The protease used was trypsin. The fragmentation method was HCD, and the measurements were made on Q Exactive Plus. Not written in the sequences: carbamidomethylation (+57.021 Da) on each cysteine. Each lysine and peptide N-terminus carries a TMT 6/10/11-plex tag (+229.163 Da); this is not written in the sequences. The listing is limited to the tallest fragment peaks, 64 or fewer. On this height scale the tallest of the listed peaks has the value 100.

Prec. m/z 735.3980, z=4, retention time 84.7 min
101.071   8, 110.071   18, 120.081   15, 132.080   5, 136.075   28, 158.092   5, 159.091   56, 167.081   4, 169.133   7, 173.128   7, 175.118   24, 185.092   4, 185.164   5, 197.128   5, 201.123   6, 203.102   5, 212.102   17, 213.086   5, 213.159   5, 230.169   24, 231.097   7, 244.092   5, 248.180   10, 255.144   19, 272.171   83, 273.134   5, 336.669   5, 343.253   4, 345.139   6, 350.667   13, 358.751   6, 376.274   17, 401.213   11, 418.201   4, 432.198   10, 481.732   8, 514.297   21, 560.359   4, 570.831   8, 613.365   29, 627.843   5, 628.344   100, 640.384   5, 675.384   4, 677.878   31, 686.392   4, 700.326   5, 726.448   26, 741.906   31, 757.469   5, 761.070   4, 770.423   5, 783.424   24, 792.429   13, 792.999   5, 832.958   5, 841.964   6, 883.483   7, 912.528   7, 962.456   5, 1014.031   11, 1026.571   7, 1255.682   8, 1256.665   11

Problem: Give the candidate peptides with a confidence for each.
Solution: LREPLSSQDVQTVTENWLVLEPR - 99%

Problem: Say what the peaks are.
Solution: 175.118 -> y1; 272.171 -> y2; 401.213 -> y3; 514.297 -> y4; 613.365 -> y5; 726.448 -> y6; 912.528 -> y7; 1026.571 -> y8; 1256.665 -> y10; 343.253 -> b1; 570.831 -> b8²⁺; 1255.682 -> b9; 628.344 -> b9²⁺; 677.878 -> b10²⁺; 741.906 -> b11²⁺; 792.429 -> b12²⁺; 841.964 -> b13²⁺; 1014.031 -> b16²⁺; 158.092 -> y1-NH3; 255.144 -> y2-NH3; 783.424 -> b12-H2O²⁺; 832.958 -> b13-H2O²⁺; 883.483 -> b14-H2O²⁺; 173.128 -> LS-CO internal; 185.164 -> LV-CO internal; 201.123 -> LS internal; 203.102 -> TE-CO internal; 213.086 -> TE-H2O internal; 213.159 -> LV internal; 231.097 -> TE internal; 244.092 -> QD internal; 345.139 -> TEN internal; 101.071 -> imm Q; 159.091 -> imm W; 230.169 -> cleaved tag

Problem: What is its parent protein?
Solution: Coiled-coil and C2 domain-containing protein 1B (Cc2d1b, Q8BRN9), residues 824 to 846.